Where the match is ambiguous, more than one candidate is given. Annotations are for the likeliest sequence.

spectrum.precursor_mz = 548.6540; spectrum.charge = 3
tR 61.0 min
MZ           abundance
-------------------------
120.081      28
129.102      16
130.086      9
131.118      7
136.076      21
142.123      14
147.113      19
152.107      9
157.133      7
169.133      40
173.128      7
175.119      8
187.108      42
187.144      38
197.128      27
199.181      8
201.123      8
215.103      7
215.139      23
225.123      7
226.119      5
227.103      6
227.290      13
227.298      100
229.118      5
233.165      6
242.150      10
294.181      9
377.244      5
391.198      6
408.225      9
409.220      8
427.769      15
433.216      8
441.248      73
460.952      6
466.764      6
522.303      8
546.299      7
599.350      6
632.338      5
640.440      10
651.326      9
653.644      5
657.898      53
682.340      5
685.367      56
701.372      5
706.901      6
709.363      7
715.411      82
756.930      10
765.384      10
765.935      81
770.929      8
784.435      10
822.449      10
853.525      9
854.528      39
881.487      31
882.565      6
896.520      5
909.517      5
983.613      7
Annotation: 147.113 (y1) | 294.181 (y2) | 408.225 (y3) | 466.764 (y8 2+) | 657.898 (y11 2+) | 715.411 (y12 2+) | 765.935 (y13 2+) | 215.139 (b2) | 599.350 (b5) | 896.520 (b8) | 129.102 (y1-H2O) | 130.086 (y1-NH3) | 391.198 (y3-NH3) | 632.338 (y5-NH3) | 706.901 (y12-NH3 2+) | 756.930 (y13-H2O 2+) | 197.128 (b2-H2O) | 187.144 (a2) | 120.081 (immonium F)
Plausible peptides:
  LTDLRIPSVQINFK, very high, 99%
Calculated mass: 1642.9406 Da
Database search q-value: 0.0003
Protein's organism: Homo sapiens
Neutral mass: 1642.940 Da
Order not fixed by the main ion series: L4-R5, P7-S8, V9-I11

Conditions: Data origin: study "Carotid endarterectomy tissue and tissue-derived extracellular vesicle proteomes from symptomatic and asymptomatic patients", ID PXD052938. Taxon: Homo sapiens. Proteolysis: trypsin. Instrument: Orbitrap Exploris 480, HCD.